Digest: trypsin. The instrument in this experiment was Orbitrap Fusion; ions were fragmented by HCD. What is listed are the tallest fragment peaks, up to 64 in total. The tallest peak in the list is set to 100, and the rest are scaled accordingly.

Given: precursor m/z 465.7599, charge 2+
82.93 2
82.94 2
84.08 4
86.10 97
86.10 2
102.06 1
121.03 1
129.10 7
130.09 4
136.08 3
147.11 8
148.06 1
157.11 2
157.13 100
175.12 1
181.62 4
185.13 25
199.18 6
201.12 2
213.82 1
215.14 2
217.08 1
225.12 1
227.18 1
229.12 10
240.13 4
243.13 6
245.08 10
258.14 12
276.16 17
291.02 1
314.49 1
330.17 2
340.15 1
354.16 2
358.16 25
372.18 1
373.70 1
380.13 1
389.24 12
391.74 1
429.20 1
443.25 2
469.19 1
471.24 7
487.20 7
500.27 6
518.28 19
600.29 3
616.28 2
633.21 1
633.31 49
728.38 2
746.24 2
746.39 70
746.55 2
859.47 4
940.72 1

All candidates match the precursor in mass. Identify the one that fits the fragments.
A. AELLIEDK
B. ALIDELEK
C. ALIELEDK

Answer B: ALIDELEK. Matched b and y ions per candidate: 2 for A, 9 for B and 6 for C.

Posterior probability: 99%
Peak labels:
157.13 a2
86.10 imm. L/I
746.39 y6
633.31 y5
185.13 b2
358.16 int(IDE)
518.28 y4
276.16 y2
389.24 y3
258.14 y2-H2O
245.08 int(DE)
229.12 int(ID)
147.11 y1
487.20 int(DELE)
471.24 int(LIDE)
129.10 y1-H2O
199.18 int(LI-CO)
500.27 y4-H2O
243.13 int(EL)
130.09 y1-NH3
84.08 imm. K-NH3
859.47 y7
215.14 int(EL-CO)
728.38 y6-H2O
201.12 int(ID-CO)
616.28 y5-NH3
354.16 int(ELE-H2O)
102.06 imm. E
225.12 int(EL-H2O)
340.15 int(IDE-H2O)
227.18 int(LI)
217.08 int(DE-CO)
373.70 y6++
372.18 int(ELE)